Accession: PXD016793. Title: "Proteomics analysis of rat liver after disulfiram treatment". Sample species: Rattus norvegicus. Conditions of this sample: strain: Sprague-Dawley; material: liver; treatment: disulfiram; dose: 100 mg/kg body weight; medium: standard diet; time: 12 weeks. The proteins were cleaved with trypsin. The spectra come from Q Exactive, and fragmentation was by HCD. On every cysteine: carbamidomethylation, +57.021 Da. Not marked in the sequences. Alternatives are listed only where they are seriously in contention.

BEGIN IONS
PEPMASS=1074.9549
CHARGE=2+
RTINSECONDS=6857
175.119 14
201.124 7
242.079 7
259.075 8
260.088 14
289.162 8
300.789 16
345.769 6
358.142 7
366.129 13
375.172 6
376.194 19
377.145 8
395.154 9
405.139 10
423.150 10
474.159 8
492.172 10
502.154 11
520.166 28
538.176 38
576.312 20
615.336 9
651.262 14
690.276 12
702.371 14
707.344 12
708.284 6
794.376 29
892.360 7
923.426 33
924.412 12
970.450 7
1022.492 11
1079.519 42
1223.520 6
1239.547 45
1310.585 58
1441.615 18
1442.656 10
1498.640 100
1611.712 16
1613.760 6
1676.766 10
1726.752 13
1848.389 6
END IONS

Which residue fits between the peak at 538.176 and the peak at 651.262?
The peaks are 113.086 apart, matching leucine or isoleucine (L/I) with residue mass 113.084.

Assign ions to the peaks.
[(175.119, "y1"), (289.162, "y2"), (376.194, "y3"), (576.312, "y5"), (707.344, "y6"), (794.376, "y7"), (923.426, "y8"), (1022.492, "y9"), (1079.519, "y10"), (1239.547, "y11"), (1310.585, "y12"), (1441.615, "y13"), (1498.640, "y14"), (1611.712, "y15"), (1726.752, "y16"), (260.088, "b3"), (423.150, "b4"), (538.176, "b5"), (651.262, "b6"), (708.284, "b7"), (242.079, "b3-H2O"), (405.139, "b4-H2O"), (520.166, "b5-H2O"), (690.276, "b7-H2O"), (892.360, "b9-H2O"), (395.154, "a4"), (201.124, "SL internal"), (366.129, "SYD internal")]

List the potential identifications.
N(deam)GSYDIGMACGVESMSLSNR
Reliability: very high, 98%
Lower-ranked matches: none found

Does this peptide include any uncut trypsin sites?
Missed sites: 0.

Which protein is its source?
3-ketoacyl-CoA thiolase A, peroxisomal (Acaa1a, P21775), residues 149 to 168.